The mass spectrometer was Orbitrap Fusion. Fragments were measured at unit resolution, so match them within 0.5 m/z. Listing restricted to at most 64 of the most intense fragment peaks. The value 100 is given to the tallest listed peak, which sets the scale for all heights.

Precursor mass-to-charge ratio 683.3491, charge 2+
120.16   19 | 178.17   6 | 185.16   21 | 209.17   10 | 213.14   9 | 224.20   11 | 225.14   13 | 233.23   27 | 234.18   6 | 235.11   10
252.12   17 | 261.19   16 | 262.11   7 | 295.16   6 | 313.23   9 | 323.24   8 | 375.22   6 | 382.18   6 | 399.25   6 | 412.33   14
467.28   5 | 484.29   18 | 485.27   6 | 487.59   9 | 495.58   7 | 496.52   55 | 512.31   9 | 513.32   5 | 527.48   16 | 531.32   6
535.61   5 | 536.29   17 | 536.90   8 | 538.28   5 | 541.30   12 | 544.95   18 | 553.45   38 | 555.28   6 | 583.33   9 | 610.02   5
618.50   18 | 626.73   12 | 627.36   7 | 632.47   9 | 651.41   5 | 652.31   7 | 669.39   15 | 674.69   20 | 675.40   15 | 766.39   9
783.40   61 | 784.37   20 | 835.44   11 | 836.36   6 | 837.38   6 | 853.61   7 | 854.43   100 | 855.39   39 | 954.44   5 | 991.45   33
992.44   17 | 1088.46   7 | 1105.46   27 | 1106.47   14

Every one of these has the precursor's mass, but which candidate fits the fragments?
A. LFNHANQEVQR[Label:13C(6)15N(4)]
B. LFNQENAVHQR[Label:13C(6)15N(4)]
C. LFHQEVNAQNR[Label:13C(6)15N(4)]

Choose A, LFNHANQEVQR[Label:13C(6)15N(4)].

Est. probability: 0.99
Annotation: imm(F) (120.16); y1+ (185.16); a2+ (233.23); b2+ (261.19); y2-H2O+ (295.16); y2+ (313.23); b3+ (375.22); y3+ (412.33); a4+ (484.29); y8++ (496.52); b4+ (512.31); b9++ (527.48); y4+ (541.30); y9++ (553.45); a5+ (555.28); b5+ (583.33); y10++ (626.73); y5-H2O+ (651.41); y5-NH3+ (652.31); y5+ (669.39); precursor-H2O++ (674.69); y6-NH3+ (766.39); y6+ (783.40); y6+ isotope (784.37); y7+ (854.43); y7+ isotope (855.39); b8+ (954.44); y8+ (991.45); y8+ isotope (992.44); y9-NH3+ (1088.46); y9+ (1105.46); y9+ isotope (1106.47)